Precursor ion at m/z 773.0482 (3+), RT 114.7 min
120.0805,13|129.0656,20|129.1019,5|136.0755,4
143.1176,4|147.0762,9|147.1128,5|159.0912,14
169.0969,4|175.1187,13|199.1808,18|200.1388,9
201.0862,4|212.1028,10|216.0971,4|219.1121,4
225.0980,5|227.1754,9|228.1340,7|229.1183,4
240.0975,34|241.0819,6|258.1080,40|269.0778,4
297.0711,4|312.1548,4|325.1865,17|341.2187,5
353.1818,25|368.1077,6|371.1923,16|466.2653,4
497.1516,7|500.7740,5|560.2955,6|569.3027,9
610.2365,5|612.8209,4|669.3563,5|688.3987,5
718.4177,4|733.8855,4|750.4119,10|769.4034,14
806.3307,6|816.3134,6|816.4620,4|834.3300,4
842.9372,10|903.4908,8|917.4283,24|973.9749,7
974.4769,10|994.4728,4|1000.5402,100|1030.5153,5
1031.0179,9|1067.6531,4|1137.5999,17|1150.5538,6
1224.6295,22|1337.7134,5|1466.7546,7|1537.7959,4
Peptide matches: {"EQLIC(+45.99)FAELSHPSQSELALR": "secure"}
Calculated monoisotopic mass: 2316.1242 Da; Error: -0.6 ppm; Bonds covered: 14 of 19; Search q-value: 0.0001; From protein: Uncharacterized protein (AXG93_399s1250, A0A176WL04); Observed mass: 2316.123 Da
Ions assigned:
Imm-F: 120.0805
y1: 175.1187
internal-LI-CO: 199.1808
internal-AE: 201.0862
internal-SQ: 216.0971
internal-FA: 219.1121
internal-SH: 225.0980
internal-LI: 227.1754
b2-H2O: 240.0975
b2-NH3: 241.0819
b2: 258.1080
internal-C(+45.99)F-CO: 269.0778
internal-C(+45.99)F: 297.0711
b3-H2O: 353.1818
internal-C(+45.99)FA: 368.1077
b3: 371.1923
b4-H2O: 466.2653
internal-C(+45.99)FAE: 497.1516
y9^2: 500.7740
y10-H2O^2: 560.2955
y10^2: 569.3027
y11^2: 612.8209
y12^2: 669.3563
y6: 688.3987
y13^2: 733.8855
y14^2: 769.4034
y7: 816.4620
y15^2: 842.9372
y8: 903.4908
y16^2: 917.4283
y17^2: 973.9749
y17^2 M+1: 974.4769
y9: 1000.5402
y18^2: 1030.5153
y18^2 M+1: 1031.0179
y10: 1137.5999
y11: 1224.6295
y12: 1337.7134
y13: 1466.7546
y14: 1537.7959

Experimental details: The sample analysed here came from Marchantia polymorpha. Proteins were digested with trypsin. Instrument: Orbitrap Exploris 480, HCD.